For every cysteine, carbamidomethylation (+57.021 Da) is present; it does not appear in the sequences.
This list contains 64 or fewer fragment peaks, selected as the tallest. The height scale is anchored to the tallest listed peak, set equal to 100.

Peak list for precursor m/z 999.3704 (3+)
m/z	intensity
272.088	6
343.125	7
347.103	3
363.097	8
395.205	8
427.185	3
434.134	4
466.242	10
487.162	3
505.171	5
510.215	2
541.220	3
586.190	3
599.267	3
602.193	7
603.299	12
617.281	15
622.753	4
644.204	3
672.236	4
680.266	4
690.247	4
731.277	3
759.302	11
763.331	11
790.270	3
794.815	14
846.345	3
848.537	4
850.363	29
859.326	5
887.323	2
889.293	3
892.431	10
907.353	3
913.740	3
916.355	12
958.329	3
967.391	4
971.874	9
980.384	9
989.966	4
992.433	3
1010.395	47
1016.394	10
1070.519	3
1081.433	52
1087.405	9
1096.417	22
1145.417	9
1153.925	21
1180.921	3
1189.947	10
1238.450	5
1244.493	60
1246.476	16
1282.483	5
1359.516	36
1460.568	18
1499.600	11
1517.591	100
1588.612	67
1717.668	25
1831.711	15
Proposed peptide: SDCAANADCAENEAGTDYACSCHAGYR
Chance of being right: 0.99
Monoisotopic mass: 2995.0862 Da
Precursor error: +1.1 ppm
Intensity explained: 85%
Backbone bonds with an ion: 20 of 26
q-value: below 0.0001
Organism: Toxoplasma gondii
Neutral mass: 2995.089 Da
Order not shown by the fragments: S1-C3, N6-A7, A10-E11, G25-R27
Ions assigned: y3 +GYR = 395.205 | y4 +A = 466.242 | y5 +H = 603.299 | y6 +C = 763.331 | y7 +S = 850.363 | y8 +C = 1010.395 | y9 +A = 1081.433 | y9++ = 541.220 | y10 +Y = 1244.493 | y10++ = 622.753 | y11 +D = 1359.516 | y11++ = 680.266 | y12 +T = 1460.568 | y13 +G = 1517.591 | y13++ = 759.302 | y14 +A = 1588.612 | y14++ = 794.815 | y15 +E = 1717.668 | y15++ = 859.326 | y16 +N = 1831.711 | y16++ = 916.355 | y18++ +AE = 1016.394 | y19++ +C = 1096.417 | y20++ +D = 1153.925 | y22++ +NA = 1246.476 | b3 +SDC = 363.097 | b4 +A = 434.134 | b5 +A = 505.171 | b7 +NA = 690.247 | y13-H2O = 1499.600 | y16-H2O++ = 907.353 | y17-H2O++ = 971.874 | y19-H2O++ = 1087.405 | y20-NH3++ = 1145.417 | y21-NH3++ = 1180.921 | b5-H2O = 487.162 | b6-NH3 = 602.193 | b7-H2O = 672.236 | internal-DCA = 347.103

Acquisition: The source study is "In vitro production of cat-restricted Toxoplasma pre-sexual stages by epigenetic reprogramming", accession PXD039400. Organisms in this study: Homo sapiens and Toxoplasma gondii RH. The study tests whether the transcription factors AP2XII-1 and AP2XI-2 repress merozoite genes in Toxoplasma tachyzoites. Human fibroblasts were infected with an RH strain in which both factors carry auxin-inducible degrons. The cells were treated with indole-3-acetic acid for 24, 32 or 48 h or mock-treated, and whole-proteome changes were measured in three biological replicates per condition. Sample conditions: strain: RH AP2XII-1 mAID / AP2XI-2 mAID; material: infected human foreskin fibroblast cells; genotype: AP2XII-1 and AP2XI-2 conditional double knockdown (auxin-inducible degron); treatment: indole-3-acetic acid (AP2 depletion); time: 48 h; medium: DMEM with 10% fetal bovine serum. Proteolytic enzyme: trypsin. Acquisition was done on Q Exactive HF.